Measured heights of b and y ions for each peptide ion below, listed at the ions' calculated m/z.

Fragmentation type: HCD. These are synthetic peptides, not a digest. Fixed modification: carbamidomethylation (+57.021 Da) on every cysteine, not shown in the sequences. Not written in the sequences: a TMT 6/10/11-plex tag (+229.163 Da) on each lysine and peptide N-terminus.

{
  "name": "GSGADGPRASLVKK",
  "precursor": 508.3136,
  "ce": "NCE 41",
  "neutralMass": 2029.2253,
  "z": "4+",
  "productMz": [287.192, 367.270, 374.224, 376.276, 416.805, 431.245, 452.975, 464.246, 471.982, 473.347, 502.282, 516.863, 552.381, 582.021, 599.823, 617.309, 674.331, 707.469, 733.534],
  "int": [5, 4, 5, 15, 8, 10, 2, 3, 100, 8, 17, 20, 24, 1, 1, 84, 12, 1, 2],
  "ion": ["b1", "y2^2", "b2", "y1", "y3^2", "b3", "y8^3", "b8^2", "y9^3", "y4^2", "b4", "y5^2", "y6^2", "y13^3", "b11^2", "b5", "b6", "y9^2", "y2"]
}

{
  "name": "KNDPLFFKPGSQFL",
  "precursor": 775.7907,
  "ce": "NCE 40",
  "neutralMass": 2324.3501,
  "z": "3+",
  "productMz": [132.102, 279.170, 294.218, 351.239, 408.753, 457.279, 513.821, 648.335, 701.471, 816.498, 839.518, 1005.593, 1173.703],
  "int": [1, 2, 2, 4, 100, 5, 7, 4, 2, 10, 1, 2, 1],
  "ion": ["y1", "y2", "b1^2", "b2^2", "b3^2", "b4^2", "b5^2", "y6", "b2", "b3", "b8^2", "y7", "b6"]
}

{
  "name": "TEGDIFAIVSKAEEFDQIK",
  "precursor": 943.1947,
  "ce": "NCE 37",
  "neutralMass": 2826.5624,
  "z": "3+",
  "productMz": [331.218, 376.276, 460.260, 489.360, 517.282, 617.418, 632.309, 732.445, 745.393, 810.474, 826.967, 845.993, 876.501, 879.514, 892.461, 910.514, 963.498, 968.561, 975.035, 1008.556, 1076.583, 1098.638, 1106.083, 1137.599, 1170.112, 1175.651, 1208.636, 1226.654],
  "int": [32, 100, 37, 16, 11, 58, 100, 16, 37, 32, 21, 16, 26, 26, 37, 16, 47, 11, 21, 21, 26, 16, 37, 16, 21, 21, 26, 11],
  "ion": ["b1", "y1", "b2", "y2", "b3", "y3", "b4", "y4", "b5", "b11^2", "y10^2", "b12^2", "y11^2", "y5", "b6", "b13^2", "b7", "y13^2", "b14^2", "y6", "b8", "y15^2", "b16^2", "y7", "b17^2", "b9", "y8", "b18^2"]
}

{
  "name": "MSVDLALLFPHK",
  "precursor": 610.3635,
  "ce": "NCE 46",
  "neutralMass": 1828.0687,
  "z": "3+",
  "productMz": [257.171, 305.697, 361.211, 376.276, 448.243, 513.335, 547.311, 610.387, 662.338, 757.456, 775.422, 846.459, 959.543],
  "int": [26, 5, 7, 47, 9, 33, 8, 30, 100, 3, 54, 66, 12],
  "ion": ["y2^2", "y3^2", "b1", "y1", "b2", "y2", "b3", "y3", "b4", "y4", "b5", "b6", "b7"]
}

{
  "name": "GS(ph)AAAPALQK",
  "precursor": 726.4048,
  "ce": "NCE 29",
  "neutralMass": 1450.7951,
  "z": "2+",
  "productMz": [287.192, 376.276, 454.190, 504.334, 525.227, 596.264, 617.418, 667.301, 785.508, 835.391, 856.545, 927.582, 948.475, 998.620, 1076.534],
  "int": [13, 44, 24, 22, 6, 29, 12, 58, 100, 7, 31, 15, 8, 31, 5],
  "ion": ["b1", "y1", "b2", "y2", "b3", "b4", "y3", "b5", "y5", "b7", "y6", "y7", "b8", "y8", "b9"]
}

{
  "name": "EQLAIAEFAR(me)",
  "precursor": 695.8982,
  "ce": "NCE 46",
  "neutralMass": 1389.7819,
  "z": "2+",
  "productMz": [189.135, 260.172, 359.213, 407.240, 487.271, 536.283, 600.355, 607.320, 671.393, 720.404, 784.477, 791.441, 855.514, 904.525, 984.556, 1032.584],
  "int": [100, 8, 61, 18, 58, 2, 38, 4, 51, 3, 16, 4, 9, 2, 5, 2],
  "ion": ["y1", "y2", "b1", "y3", "b2", "y4", "b3", "y5", "b4", "y6", "b5", "y7", "b6", "y8", "b7", "y9"]
}

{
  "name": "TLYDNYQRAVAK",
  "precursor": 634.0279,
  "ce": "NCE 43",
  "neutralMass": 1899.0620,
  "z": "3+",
  "productMz": [331.218, 376.276, 387.263, 444.302, 447.313, 451.293, 532.824, 546.381, 589.846, 607.365, 617.418, 642.333, 647.359, 677.851, 722.392, 727.385, 728.891, 785.433, 836.435, 999.498, 1127.557, 1178.684],
  "int": [83, 68, 6, 70, 100, 4, 5, 38, 46, 31, 49, 6, 4, 2, 78, 3, 7, 5, 48, 8, 4, 2],
  "ion": ["b1", "y1", "y5^2", "b2", "y2", "y6^2", "y7^2", "y3", "y8^2", "b3", "y4", "b8^2", "y9^2", "b9^2", "b4", "b10^2", "y10^2", "y11^2", "b5", "b6", "b7", "y8"]
}

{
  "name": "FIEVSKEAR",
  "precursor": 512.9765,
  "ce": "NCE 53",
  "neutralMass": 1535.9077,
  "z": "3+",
  "productMz": [175.119, 246.156, 375.199, 377.239, 490.323, 619.365, 718.434, 805.466, 819.489, 918.557, 1047.600],
  "int": [95, 88, 8, 100, 36, 42, 6, 3, 2, 2, 3],
  "ion": ["y1", "y2", "y3", "b1", "b2", "b3", "b4", "b5", "y5", "y6", "y7"]
}